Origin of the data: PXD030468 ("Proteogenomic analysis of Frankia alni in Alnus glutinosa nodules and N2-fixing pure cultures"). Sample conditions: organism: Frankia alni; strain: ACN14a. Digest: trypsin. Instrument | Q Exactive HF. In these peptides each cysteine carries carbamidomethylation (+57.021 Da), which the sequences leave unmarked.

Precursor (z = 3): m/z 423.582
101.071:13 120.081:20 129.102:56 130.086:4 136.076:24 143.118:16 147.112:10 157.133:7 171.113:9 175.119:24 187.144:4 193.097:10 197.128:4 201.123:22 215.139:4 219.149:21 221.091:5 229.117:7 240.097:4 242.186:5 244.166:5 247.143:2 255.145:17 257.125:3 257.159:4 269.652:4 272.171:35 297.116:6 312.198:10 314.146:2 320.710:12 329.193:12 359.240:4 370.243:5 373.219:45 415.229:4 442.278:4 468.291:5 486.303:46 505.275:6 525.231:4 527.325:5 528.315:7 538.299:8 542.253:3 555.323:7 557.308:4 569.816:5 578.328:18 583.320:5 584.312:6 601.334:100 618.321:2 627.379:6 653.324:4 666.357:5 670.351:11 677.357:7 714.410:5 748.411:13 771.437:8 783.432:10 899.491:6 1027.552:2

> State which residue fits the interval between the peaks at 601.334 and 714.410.
Delta = 113.076; match: leucine or isoleucine (L/I) (residue mass 113.084).

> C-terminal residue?
R (arginine).

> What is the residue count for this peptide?
Residues: 11.

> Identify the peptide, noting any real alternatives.
IKQQGLN(+0.98)ITPR
Conf.: 99%
Close rivals: none

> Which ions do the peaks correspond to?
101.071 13 Imm-Q
120.081 20 none
129.102 56 none
130.086 4 none
136.076 24 none
143.118 16 int(GL-CO)
147.112 10 none
157.133 7 none
171.113 9 int(GL)
175.119 24 y1
187.144 4 int(IT-CO)
193.097 10 none
197.128 4 int(IT-H2O)
201.123 22 int(LN(+0.98)-CO)
215.139 4 int(IT)
219.149 21 none
221.091 5 none
229.117 7 int(LN(+0.98))
240.097 4 none
242.186 5 b2
244.166 5 none
247.143 2 none
255.145 17 y2-NH3
257.125 3 int(QQ)
257.159 4 int(KQ)
269.652 4 b5-NH3++
272.171 35 y2
297.116 6 none
312.198 10 none
314.146 2 int(QQG)
320.710 12 none
329.193 12 none
359.240 4 none
370.243 5 b3
373.219 45 y3
415.229 4 none
442.278 4 none
468.291 5 y4-H2O
486.303 46 y4
505.275 6 y9-H2O++
525.231 4 none
527.325 5 none
528.315 7 none
538.299 8 b5-NH3
542.253 3 none
555.323 7 b5
557.308 4 none
569.816 5 y10-NH3++
578.328 18 y10++
583.320 5 y5-H2O
584.312 6 none
601.334 100 y5
618.321 2 none
627.379 6 none
653.324 4 none
666.357 5 none
670.351 11 none
677.357 7 none
714.410 5 y6
748.411 13 none
771.437 8 y7
783.432 10 b7
899.491 6 y8
1027.552 2 y9

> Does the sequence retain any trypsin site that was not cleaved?
Missed sites: 1, after K2.

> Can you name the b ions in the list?
b2, b3, b5 and b7.

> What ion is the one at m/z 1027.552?
mz=1027.552; ion=y9; description=the last 9 residues (QQGLNITPR), charge 1+